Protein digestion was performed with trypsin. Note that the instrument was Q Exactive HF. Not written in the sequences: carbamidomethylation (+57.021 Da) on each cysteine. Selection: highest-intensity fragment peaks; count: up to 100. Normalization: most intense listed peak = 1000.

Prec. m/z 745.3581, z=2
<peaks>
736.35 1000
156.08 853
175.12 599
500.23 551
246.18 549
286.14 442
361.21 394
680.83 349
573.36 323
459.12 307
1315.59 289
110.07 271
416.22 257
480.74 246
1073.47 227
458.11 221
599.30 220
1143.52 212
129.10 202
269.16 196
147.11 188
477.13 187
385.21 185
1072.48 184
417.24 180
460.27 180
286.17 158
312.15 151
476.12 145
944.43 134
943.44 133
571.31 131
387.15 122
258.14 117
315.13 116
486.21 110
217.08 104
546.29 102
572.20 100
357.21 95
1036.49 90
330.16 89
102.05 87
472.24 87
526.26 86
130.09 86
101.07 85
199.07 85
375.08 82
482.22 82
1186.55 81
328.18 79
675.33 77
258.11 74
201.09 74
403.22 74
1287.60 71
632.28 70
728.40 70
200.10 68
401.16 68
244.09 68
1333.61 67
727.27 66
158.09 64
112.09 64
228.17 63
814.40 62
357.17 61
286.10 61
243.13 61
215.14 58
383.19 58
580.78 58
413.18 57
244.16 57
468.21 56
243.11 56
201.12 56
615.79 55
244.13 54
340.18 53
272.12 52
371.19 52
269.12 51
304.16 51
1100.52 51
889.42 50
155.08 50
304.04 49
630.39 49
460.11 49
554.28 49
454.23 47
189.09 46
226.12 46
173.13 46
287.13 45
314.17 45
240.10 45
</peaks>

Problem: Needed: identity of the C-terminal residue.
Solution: Arginine (R)

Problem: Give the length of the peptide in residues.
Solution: Residues: 12.

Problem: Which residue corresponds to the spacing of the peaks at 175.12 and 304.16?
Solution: Gap of 129.04 observed, consistent with residue mass 129.04 for glutamate (E).

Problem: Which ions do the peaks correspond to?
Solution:
- a1, 102.05
- imm(R-NH3), 112.09
- y1-NH3, 158.09
- y1, 175.12
- a2, 189.09
- b2-H2O, 199.07
- b2, 217.08
- y2-NH3, 287.13
- y2, 304.16
- b3-H2O, 312.15
- int LAE, 314.17
- b3, 330.16
- b4-H2O, 383.19
- y6 2+, 416.22
- y3, 417.24
- y7 2+, 480.74
- y4, 546.29
- y9 2+, 580.78
- y5, 675.33
- y11 2+, 680.83
- prec-H2O 2+, 736.35
- y6-NH3, 814.40
- y7-NH3, 943.44
- b8, 944.43
- y8-NH3, 1072.48
- b9, 1073.47
- y9-NH3, 1143.52
- b10, 1186.55
- a11, 1287.60
- b11, 1315.59

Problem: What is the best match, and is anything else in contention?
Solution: ESLAEEREELER
Assignment confidence: 99%
Alternative assignments: none